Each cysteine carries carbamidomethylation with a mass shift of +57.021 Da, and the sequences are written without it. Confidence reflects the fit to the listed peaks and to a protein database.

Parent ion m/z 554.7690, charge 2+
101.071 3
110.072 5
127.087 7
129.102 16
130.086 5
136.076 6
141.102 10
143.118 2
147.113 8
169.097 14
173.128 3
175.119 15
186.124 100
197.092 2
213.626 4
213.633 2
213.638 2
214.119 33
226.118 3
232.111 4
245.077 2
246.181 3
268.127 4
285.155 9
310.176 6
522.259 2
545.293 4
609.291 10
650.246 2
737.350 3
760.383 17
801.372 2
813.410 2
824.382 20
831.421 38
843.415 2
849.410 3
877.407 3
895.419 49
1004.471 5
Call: NVASQSM(+15.99)EVK [99%]
Calculated monoisotopic mass: 1107.5230 Da | Intensity explained: 76% | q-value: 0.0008 | Stretches of unproven order: N1-V2, M7-E8
Assigned peaks: 186.124 is a2, 895.419 is y8, 831.421 is y8-CH4SO, 214.119 is b2, 824.382 is y7, 760.383 is y7-CH4SO, 129.102 is y1-H2O, 609.291 is y5, 285.155 is b3, 147.113 is y1, 130.086 is y1-NH3, 268.127 is b3-NH3, 545.293 is y5-CH4SO, 246.181 is y2, 737.350 is y6, 101.071 is Imm-Q, 877.407 is y8-H2O, 522.259 is y4, 197.092 is b2-NH3

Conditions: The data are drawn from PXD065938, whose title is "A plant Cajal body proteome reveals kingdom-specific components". The sample under study is from Nicotiana benthamiana. The sample: material: leaf; extract: streptavidin-enriched biotinylated proteins; treatment: biotin labelling; method: Q Exactive HF, top7; pooled peak list. The protein sample was treated with trypsin for digestion. Where isotope peaks gave a fragment's charge, it was converted to its singly charged m/z.